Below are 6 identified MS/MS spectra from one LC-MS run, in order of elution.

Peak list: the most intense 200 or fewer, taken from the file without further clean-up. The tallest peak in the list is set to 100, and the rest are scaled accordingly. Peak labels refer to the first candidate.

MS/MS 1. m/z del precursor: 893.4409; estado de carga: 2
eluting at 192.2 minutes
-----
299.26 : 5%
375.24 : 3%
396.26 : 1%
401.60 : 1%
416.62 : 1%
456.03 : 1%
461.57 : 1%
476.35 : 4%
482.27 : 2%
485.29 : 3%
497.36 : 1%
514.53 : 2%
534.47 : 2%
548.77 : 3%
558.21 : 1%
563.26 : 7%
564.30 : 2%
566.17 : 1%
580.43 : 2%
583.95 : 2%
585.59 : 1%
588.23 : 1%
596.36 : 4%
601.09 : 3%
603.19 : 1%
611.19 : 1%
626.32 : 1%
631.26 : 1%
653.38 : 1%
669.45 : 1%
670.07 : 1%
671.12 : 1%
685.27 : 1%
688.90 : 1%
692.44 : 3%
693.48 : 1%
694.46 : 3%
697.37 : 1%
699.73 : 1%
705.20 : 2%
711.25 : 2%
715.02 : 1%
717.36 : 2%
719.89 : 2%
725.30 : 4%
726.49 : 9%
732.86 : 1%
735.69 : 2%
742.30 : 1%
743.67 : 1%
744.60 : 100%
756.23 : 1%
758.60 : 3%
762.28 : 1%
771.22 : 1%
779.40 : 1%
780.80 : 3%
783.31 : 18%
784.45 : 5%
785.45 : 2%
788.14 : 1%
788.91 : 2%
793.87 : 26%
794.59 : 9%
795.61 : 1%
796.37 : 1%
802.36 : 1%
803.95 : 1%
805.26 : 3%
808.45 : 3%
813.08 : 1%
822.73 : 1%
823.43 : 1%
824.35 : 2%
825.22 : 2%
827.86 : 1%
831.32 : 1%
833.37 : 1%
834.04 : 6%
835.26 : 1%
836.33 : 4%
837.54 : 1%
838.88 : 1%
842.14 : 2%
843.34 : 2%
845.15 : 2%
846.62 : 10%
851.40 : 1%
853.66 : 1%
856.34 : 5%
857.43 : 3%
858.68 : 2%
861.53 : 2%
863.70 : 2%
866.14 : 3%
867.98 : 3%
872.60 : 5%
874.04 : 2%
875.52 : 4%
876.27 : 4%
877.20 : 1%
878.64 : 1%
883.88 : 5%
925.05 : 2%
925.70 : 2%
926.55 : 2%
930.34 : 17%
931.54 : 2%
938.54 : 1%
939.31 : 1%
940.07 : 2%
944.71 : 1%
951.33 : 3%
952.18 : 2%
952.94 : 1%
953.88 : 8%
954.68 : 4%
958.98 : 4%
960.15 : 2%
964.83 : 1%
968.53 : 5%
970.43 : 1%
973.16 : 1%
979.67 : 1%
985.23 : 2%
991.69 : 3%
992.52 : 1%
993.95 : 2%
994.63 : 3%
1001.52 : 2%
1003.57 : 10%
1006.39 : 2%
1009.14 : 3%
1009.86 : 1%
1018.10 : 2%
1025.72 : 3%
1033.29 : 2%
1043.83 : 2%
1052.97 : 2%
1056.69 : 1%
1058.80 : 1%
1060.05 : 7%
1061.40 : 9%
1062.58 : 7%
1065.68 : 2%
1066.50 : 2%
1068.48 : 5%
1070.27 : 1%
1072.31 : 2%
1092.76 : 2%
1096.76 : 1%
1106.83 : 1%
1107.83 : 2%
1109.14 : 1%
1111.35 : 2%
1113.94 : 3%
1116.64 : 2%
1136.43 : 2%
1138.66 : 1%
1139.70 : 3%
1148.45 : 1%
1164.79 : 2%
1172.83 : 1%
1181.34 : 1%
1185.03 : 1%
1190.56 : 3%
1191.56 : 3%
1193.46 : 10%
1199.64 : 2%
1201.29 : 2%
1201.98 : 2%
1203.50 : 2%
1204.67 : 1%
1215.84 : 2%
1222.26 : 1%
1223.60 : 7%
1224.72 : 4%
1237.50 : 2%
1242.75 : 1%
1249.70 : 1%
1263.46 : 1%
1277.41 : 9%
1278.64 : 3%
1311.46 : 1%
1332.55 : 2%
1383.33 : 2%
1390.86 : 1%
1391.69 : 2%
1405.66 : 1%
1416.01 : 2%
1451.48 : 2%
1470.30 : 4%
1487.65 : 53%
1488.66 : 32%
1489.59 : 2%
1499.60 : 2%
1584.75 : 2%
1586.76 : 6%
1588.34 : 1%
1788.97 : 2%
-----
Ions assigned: 375.24 y3, 476.35 y4, 563.26 y5, 726.49 y6, 783.31 y7, 930.34 y8, 1061.40 y9, 1190.56 y10, 1277.41 y11, 1487.65 y13, 744.60 y13^2, 1586.76 y14, 793.87 y14^2, 299.26 b3, 596.36 b6, 725.30 b7, 856.34 b8, 1003.57 b9, 1223.60 b11, 564.30 y5 isotope, 784.45 y7 isotope, 857.43 b8 isotope, 1062.58 y9 isotope, 1191.56 y10 isotope, 1224.72 b11 isotope, 1488.66 y13 isotope
Possible peptides: {"AQVPLSEMFGYSTSLR": 0.99}
Elemental formula: C79H124N20O25S
Measured neutral mass: 1784.867 Da

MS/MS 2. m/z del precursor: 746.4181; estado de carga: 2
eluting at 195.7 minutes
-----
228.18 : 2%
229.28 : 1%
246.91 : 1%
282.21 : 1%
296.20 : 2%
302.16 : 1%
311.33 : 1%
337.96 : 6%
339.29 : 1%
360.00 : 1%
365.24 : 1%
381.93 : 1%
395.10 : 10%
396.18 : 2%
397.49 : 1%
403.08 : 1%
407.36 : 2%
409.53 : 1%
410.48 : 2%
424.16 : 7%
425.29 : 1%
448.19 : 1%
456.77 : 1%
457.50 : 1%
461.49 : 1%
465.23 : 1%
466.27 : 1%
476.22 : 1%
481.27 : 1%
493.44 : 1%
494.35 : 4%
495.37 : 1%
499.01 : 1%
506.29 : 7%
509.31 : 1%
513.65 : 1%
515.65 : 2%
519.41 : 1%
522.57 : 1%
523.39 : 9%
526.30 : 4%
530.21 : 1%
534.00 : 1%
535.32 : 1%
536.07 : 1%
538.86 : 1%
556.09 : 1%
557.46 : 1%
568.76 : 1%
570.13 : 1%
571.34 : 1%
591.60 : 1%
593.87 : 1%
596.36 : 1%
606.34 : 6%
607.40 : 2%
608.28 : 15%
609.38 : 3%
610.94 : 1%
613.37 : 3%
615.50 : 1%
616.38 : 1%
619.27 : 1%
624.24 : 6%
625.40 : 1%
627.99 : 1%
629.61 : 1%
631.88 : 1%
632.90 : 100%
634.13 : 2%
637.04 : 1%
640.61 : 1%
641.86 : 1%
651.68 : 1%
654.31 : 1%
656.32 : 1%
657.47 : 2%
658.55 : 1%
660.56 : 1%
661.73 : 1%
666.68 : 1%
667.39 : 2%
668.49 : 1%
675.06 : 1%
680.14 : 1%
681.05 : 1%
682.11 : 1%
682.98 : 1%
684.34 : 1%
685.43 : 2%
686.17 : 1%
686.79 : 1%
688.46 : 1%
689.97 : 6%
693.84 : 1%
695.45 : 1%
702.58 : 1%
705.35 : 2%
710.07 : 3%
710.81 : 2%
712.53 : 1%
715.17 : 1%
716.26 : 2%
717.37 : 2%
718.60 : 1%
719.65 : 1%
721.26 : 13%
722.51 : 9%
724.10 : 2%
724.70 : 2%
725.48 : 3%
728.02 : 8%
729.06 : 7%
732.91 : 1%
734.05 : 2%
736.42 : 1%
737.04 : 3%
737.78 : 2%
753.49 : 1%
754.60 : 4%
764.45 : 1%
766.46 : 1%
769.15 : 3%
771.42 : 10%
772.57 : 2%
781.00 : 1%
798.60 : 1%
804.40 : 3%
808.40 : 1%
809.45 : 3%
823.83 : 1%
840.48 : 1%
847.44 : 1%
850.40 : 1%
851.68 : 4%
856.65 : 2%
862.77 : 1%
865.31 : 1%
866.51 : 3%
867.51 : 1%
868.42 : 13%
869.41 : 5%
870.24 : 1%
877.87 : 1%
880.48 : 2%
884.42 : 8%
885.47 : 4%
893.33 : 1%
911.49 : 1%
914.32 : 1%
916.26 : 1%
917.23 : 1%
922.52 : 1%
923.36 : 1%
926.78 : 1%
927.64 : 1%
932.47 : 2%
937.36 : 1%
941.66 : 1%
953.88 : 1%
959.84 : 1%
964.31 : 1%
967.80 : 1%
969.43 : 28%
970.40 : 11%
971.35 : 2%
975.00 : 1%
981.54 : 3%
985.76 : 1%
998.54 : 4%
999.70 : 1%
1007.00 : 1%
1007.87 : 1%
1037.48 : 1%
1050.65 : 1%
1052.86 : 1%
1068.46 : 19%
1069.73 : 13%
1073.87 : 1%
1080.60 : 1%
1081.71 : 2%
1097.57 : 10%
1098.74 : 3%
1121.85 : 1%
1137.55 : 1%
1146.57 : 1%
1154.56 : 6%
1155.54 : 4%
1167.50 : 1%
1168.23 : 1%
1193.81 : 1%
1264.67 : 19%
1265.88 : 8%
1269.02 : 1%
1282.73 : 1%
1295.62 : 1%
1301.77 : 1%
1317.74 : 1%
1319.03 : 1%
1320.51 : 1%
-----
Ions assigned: 337.96 y2, 395.10 y3, 608.28 y5, 721.26 y6, 868.42 y7, 969.43 y8, 1068.46 y9, 1264.67 y11, 632.90 y11^2, 689.97 y12^2, 424.16 b4, 523.39 b5, 624.24 b6, 771.42 b7, 884.42 b8, 998.54 b9, 1097.57 b10, 1154.56 b11, 506.29 b5-NH3, 606.34 b6-H2O, 866.51 b8-H2O, 981.54 b9-NH3, 425.29 b4 isotope, 609.38 y5 isotope, 625.40 b6 isotope, 772.57 b7 isotope, 867.51 b8-H2O isotope, 869.41 y7 isotope, 885.47 b8 isotope, 970.40 y8 isotope, 999.70 b9 isotope, 1098.74 b10 isotope, 1155.54 b11 isotope
Possible peptides: {"INPVVTFLNVGYR": 0.99}
Elemental formula: C70H110N18O18
Measured neutral mass: 1490.822 Da

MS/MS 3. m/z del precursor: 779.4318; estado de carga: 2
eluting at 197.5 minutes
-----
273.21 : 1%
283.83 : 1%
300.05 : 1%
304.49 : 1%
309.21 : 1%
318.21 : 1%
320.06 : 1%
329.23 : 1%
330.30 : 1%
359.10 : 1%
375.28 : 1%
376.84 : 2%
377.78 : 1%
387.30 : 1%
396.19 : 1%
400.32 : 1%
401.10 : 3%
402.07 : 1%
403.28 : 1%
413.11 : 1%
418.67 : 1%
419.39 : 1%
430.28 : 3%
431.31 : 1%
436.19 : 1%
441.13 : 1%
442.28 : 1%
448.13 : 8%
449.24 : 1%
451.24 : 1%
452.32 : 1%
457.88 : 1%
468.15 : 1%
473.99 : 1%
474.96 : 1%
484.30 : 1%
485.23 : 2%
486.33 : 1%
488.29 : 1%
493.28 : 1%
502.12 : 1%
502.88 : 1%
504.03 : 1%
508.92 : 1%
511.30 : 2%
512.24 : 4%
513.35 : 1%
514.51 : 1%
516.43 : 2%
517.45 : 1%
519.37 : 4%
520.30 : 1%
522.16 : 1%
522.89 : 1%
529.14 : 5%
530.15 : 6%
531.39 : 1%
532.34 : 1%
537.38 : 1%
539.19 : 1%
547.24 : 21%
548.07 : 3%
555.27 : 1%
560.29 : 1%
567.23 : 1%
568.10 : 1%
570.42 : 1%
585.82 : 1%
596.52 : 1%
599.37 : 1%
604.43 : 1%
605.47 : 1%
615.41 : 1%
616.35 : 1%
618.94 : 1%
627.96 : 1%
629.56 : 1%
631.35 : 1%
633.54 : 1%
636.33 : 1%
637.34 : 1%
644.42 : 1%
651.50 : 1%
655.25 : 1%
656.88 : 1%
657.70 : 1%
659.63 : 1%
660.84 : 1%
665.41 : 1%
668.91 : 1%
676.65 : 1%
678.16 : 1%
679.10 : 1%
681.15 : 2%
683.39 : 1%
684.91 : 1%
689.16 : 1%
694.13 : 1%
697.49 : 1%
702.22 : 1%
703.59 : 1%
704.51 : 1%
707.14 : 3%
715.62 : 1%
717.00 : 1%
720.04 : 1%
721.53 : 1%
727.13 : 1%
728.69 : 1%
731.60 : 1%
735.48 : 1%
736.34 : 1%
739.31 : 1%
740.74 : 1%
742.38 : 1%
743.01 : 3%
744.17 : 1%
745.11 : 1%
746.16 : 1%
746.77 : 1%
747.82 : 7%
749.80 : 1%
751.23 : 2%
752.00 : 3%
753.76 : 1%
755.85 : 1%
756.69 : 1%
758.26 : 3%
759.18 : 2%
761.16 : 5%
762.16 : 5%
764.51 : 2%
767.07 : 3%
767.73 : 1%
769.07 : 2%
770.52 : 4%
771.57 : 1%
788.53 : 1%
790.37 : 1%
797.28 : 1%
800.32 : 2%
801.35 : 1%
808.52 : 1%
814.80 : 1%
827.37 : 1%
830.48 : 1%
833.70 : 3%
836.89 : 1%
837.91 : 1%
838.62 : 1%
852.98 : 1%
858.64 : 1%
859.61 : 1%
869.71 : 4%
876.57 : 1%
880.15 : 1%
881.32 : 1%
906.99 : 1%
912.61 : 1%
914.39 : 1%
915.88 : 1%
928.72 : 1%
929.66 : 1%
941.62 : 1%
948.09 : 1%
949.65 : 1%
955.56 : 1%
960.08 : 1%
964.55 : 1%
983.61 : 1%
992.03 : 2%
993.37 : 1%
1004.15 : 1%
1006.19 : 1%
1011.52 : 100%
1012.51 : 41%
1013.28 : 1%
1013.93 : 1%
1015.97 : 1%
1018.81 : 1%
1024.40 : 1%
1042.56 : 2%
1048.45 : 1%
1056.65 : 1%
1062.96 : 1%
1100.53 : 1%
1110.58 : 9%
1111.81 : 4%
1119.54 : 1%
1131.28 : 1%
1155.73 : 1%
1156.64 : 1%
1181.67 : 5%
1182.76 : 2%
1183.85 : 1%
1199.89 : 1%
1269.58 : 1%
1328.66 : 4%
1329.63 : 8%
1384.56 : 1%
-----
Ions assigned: 1011.52 y9, 1110.58 y10, 1181.67 y11, 1328.66 y12, 448.13 b4, 547.24 b5, 430.28 b4-H2O, 529.14 b5-H2O, 530.15 b5-NH3, 519.37 a5, 770.52 p-H2O^2, 449.24 b4 isotope, 548.07 b5 isotope, 1012.51 y9 isotope, 1182.76 y11 isotope
Possible peptides: {"TQFAVPGEVLLLDR": 0.98}
Elemental formula: C71H116N18O21
Measured neutral mass: 1556.849 Da

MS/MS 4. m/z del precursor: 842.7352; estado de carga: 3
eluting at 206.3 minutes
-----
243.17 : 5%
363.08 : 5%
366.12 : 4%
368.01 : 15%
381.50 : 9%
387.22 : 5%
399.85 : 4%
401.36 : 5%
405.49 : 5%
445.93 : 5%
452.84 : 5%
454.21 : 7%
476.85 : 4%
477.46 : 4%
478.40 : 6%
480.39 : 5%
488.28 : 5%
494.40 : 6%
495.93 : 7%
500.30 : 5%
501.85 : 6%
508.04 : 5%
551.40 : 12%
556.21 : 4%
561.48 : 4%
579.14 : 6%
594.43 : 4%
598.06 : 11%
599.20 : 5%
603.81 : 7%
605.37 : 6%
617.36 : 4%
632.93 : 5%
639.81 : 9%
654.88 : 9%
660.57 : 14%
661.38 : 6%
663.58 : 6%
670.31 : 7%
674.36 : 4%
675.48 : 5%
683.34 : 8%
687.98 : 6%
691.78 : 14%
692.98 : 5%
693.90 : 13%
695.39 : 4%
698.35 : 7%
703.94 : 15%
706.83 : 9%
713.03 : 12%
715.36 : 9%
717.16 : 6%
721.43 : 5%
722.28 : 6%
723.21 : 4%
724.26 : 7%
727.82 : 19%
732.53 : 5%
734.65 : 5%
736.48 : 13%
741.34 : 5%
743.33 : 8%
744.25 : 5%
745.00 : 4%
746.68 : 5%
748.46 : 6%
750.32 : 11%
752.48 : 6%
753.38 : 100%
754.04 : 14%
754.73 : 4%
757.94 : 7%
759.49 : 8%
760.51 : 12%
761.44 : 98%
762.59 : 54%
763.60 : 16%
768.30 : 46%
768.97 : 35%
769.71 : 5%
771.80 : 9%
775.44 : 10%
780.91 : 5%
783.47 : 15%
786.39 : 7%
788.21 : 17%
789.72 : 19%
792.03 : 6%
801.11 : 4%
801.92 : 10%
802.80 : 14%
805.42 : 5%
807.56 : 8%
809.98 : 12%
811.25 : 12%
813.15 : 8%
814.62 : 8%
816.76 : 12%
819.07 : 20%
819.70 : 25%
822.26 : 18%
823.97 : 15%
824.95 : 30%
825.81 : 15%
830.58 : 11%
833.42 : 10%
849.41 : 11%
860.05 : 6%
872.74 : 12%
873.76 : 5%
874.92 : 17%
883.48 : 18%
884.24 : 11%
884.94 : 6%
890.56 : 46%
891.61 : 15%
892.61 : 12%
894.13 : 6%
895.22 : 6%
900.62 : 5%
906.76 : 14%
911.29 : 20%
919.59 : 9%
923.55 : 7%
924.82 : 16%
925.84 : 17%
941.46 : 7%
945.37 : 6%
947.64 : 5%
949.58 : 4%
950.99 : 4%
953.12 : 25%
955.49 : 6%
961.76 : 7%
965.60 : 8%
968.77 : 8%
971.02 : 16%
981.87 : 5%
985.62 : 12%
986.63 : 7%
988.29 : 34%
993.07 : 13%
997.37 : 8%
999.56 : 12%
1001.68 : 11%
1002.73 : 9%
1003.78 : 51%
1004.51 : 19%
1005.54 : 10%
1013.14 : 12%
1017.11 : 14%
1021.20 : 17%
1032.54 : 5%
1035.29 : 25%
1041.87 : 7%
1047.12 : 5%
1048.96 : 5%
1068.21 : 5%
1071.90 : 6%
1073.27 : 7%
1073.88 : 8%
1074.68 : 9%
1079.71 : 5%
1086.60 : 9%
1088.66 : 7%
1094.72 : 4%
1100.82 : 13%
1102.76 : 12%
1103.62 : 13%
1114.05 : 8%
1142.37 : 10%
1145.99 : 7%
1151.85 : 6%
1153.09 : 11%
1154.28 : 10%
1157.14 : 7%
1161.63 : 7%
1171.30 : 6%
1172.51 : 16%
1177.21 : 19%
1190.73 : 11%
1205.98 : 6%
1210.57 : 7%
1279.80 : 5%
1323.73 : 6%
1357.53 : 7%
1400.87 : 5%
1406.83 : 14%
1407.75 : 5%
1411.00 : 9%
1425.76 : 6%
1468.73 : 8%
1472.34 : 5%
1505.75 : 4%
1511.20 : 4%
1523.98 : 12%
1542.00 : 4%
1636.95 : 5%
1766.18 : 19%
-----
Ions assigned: 494.40 y4, 761.44 y7, 381.50 y7^2, 890.56 y8, 1003.78 y9, 1102.76 y10, 906.76 y17^2, 1035.29 y19^2, 387.22 b4, 715.36 b7, 1103.62 b11, 1190.73 b12, 1523.98 b15, 1636.95 b16, 819.07 b16^2, 883.48 b17^2, 1017.11 b20^2, 1074.68 b21^2, 1086.60 b11-NH3, 753.38 b15-H2O^2, 985.62 y9-H2O or b10-NH3, 1406.83 b14-H2O or y13-NH3, 891.61 y8 isotope
Possible peptides: {"VDATAEQTDATSFSVLEPVADGFR": 0.90}
Elemental formula: C109H168N28O41
Measured neutral mass: 2525.184 Da

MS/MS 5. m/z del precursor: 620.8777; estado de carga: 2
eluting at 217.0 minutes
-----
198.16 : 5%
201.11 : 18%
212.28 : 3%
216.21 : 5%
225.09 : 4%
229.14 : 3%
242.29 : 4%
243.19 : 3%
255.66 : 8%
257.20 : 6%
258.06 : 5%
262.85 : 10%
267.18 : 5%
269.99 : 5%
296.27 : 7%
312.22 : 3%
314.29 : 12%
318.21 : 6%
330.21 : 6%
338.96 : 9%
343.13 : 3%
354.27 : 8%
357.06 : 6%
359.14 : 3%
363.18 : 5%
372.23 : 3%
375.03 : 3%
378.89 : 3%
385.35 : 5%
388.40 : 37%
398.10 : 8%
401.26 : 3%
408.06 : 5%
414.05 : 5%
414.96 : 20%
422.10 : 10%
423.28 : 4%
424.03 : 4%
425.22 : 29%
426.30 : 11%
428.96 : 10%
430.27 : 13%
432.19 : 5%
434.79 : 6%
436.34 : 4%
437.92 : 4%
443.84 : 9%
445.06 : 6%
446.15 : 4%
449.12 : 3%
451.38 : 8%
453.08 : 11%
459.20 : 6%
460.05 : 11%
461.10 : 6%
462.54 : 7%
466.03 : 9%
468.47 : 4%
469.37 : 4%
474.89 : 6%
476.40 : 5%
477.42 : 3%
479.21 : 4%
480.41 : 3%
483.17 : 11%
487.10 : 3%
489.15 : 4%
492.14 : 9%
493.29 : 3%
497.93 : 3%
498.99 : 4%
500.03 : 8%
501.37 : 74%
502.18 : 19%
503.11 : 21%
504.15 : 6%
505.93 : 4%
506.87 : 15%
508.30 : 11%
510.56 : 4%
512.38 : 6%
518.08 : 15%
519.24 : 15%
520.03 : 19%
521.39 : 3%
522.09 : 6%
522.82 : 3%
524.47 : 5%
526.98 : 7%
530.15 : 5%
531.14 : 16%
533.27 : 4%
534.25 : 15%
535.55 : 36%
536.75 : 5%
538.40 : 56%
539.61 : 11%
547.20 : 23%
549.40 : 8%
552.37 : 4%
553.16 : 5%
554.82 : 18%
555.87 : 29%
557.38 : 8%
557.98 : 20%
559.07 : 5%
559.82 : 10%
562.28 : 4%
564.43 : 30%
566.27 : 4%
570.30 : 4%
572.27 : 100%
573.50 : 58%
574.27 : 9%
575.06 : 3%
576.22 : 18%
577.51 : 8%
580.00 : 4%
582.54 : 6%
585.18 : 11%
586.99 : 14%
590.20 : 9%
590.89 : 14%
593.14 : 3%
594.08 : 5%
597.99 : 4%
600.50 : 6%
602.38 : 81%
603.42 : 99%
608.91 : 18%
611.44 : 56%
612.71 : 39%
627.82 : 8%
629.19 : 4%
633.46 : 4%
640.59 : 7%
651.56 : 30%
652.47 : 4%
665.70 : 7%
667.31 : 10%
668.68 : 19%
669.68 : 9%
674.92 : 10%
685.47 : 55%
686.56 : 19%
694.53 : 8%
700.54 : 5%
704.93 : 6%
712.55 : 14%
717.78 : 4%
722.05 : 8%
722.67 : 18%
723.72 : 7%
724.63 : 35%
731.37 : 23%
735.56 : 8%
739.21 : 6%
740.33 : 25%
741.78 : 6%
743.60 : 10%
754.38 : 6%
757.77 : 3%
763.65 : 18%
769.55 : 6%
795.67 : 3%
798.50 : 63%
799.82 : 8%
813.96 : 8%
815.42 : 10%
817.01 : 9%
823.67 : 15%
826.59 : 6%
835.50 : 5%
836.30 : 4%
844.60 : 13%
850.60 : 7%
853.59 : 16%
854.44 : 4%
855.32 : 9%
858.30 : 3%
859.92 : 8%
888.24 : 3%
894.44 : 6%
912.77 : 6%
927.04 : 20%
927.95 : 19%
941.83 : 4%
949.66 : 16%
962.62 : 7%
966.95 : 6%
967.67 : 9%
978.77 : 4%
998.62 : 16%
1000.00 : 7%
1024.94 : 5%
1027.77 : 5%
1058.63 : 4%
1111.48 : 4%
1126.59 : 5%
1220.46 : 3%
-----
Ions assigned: 388.40 y3, 501.37 y4, 572.27 y5, 685.47 y6, 798.50 y7, 998.62 y9, 314.29 b3, 740.33 b7, 853.59 b8, 225.09 b2-H2O, 425.22 b4-H2O, 835.50 b8-H2O, 611.44 p-H2O^2, 612.71 p-NH3^2, 426.30 b4-H2O isotope, 502.18 y4 isotope, 686.56 y6 isotope, 854.44 b8 isotope
Possible peptides: {"EIAELLALLQK": 0.95}
Elemental formula: C57H101N13O17
Measured neutral mass: 1239.741 Da

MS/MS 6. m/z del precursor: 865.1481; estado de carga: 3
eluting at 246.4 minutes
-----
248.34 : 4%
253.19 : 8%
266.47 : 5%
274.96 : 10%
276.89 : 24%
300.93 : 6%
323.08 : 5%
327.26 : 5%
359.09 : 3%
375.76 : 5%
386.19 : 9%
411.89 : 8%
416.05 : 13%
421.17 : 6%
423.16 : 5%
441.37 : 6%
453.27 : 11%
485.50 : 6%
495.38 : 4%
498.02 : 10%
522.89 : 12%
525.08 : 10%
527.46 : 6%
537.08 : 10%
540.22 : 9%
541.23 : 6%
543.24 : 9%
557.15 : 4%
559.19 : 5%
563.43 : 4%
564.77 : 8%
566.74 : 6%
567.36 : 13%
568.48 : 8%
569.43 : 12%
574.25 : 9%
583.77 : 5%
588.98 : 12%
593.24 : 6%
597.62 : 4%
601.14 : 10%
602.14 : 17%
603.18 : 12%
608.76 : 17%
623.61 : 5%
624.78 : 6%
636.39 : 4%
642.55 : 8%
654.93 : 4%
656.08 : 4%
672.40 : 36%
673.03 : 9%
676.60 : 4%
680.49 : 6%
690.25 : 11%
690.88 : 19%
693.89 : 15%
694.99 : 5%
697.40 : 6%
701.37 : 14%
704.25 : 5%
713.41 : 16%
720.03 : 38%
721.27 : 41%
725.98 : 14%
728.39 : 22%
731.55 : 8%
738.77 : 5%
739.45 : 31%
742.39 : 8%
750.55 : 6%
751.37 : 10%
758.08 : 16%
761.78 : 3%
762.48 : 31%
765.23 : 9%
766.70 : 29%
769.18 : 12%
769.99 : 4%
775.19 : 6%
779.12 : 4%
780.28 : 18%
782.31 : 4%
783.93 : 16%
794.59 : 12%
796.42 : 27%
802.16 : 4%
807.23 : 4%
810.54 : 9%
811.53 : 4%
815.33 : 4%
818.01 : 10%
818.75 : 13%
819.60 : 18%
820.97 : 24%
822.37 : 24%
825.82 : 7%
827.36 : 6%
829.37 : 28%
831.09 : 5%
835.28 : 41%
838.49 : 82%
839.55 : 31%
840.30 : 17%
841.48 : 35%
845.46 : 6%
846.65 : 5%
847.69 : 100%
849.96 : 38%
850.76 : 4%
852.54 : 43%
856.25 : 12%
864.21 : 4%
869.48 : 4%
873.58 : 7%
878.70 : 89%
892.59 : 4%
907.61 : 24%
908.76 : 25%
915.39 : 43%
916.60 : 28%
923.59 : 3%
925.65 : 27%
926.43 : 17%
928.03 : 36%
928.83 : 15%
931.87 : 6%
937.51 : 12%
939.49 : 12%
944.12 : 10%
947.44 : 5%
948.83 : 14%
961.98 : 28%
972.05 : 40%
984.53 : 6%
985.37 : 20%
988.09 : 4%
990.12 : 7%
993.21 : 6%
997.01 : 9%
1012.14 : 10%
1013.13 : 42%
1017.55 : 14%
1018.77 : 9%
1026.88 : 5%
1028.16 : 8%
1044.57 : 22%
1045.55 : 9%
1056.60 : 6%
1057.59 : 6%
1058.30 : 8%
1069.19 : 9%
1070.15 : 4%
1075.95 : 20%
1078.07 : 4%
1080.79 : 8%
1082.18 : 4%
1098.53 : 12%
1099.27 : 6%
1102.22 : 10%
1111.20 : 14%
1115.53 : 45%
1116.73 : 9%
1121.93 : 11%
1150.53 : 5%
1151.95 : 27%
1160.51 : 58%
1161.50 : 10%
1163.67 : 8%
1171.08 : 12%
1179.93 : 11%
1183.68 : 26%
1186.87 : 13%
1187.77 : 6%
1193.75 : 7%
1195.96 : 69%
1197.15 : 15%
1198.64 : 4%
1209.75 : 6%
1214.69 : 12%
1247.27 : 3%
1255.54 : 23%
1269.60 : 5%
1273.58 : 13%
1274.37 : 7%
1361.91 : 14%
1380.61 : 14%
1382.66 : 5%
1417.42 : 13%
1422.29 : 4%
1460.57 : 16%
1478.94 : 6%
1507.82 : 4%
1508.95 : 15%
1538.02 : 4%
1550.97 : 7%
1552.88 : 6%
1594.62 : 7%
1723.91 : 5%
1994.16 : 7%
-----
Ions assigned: 672.40 y7, 915.39 y9, 1044.57 y10, 522.89 y10^2, 1115.53 y11, 1214.69 y12, 835.28 y17^2, 878.70 y18^2, 928.03 y19^2, 984.53 y20^2, 1013.13 y21^2, 569.43 b6, 739.45 b8, 838.49 b9, 925.65 b10, 690.88 b15^2, 1478.94 b16, 961.98 b20^2, 997.01 b21^2, 1160.51 b24^2, 1195.96 b25^2, 907.61 b10-H2O, 810.54 a9, 1098.53 y11-NH3 or y23^2, 839.55 b9 isotope, 1045.55 y10 isotope, 1116.73 y11 isotope
Possible peptides: {"VVVTGLGLVSPVGNSVAEGWANLVAGK": 0.99}
Elemental formula: C117H193N31O35
Measured neutral mass: 2592.422 Da

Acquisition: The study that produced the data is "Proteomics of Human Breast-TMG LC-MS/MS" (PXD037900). The study characterises the proteome of decellularized normal human breast tissue extracellular matrix and the tissue matrix gel hydrogel derived from it, to check that the hydrogel preserves native matrix proteins, especially collagens. Breast tissue from two mastectomy patients was decellularized, freeze-dried and analysed by LC-MS/MS. These runs cover the decellularized matrix samples. Recorded for this sample: organism: Homo sapiens; material: decellularized breast tissue extracellular matrix; method: nanoLC-MS/MS, LTQ-Orbitrap Elite. The peptides come from proteins digested with trypsin. Dissociation method: CID. Fragments were measured at unit resolution, so match them within 0.5 m/z.